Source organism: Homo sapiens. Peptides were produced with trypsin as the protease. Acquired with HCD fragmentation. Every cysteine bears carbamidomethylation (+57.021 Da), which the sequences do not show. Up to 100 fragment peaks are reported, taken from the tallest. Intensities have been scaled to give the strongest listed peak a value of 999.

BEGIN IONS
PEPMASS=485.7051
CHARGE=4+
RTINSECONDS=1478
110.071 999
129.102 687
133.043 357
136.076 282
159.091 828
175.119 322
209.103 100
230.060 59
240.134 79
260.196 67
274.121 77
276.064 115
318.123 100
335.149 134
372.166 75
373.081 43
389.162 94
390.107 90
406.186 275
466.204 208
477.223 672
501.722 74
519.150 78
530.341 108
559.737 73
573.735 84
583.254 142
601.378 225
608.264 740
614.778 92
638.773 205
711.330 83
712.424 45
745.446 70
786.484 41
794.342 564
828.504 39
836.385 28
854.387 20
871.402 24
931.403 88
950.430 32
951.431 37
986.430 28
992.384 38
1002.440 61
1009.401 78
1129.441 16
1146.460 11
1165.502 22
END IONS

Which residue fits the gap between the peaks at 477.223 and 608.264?
The spacing comes out at 131.041. That corresponds to methionine (M), residue mass 131.040.

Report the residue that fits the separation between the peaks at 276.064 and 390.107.
The interval measures 114.043 and matches asparagine (N), residue mass 114.043.

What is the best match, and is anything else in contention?
  CDNEKQYAHWMAACR (secure)

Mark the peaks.
immonium H at 110.071, immonium W at 159.091, y_5 at 608.264, y_4 at 477.223, y_6 at 794.342, a_1 at 133.043, y_1 at 175.119, immonium Y at 136.076, y_3 at 406.186, y_7^2 at 466.204, y_10-17^2 at 638.773, y_9^2 at 583.254, y_2 at 335.149, b_2 at 276.064, int. AH at 209.103, y_2-17 at 318.123, y_3-17 at 389.162, b_3 at 390.107, y_7 at 931.403, b_9^2 at 573.735, y_11^2 at 711.330, b_4 at 519.150, b_8 at 1009.401, int. MAA at 274.121, int. YAH at 372.166, y_8^2 at 501.722, y_8 at 1002.440, b_3-17 at 373.081, b_8-17 at 992.384, y_9 at 1165.502, b_9-17 at 1129.441, b_9 at 1146.460

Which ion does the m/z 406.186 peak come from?
It is y_3 at m/z 406.186: the last 3 residues (ACR), charge 1+.

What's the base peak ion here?
m/z 110.071 is labelled immonium H, which refers to the immonium ion of histidine.

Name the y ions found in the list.
y1, y2, y3, y4, y5, y6, y7, y8, y9 and y11.